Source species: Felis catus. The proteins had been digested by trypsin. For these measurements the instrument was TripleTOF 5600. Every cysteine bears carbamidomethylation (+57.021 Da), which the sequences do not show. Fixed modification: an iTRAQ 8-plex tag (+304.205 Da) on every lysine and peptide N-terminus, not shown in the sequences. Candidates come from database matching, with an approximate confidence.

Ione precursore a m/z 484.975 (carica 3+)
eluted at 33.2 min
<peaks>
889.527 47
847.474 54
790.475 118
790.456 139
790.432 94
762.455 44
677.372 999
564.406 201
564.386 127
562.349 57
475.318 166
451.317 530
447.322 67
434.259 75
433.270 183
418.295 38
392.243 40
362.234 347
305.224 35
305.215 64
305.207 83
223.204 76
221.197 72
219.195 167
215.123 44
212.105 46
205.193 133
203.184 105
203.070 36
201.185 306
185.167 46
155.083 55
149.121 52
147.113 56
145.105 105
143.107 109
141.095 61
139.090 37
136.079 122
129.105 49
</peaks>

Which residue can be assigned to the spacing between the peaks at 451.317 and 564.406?
gap=113.089; residue=leucine or isoleucine (L/I); residue mass=113.084

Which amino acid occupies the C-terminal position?
Lysine (K)

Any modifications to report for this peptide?
Negative.

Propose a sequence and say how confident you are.
GISDLVLK
Assignment confidence: confident, 99%

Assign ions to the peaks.
intact tag 305.215, b1 362.234, a2 447.322, y1 451.317, b2 475.318, b3 562.349, y2 564.406, b4 677.372, b5 790.456, b6 889.527

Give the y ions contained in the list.
y1 and y2.

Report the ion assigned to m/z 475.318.
m/z 475.318: b2, the first 2 residues (GI), charge 1+.

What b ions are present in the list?
b1, b2, b3, b4, b5 and b6.

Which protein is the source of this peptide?
ATP binding cassette subfamily D member 3 (ABCD3, A0ABI7Y4W8), residues 551 to 558.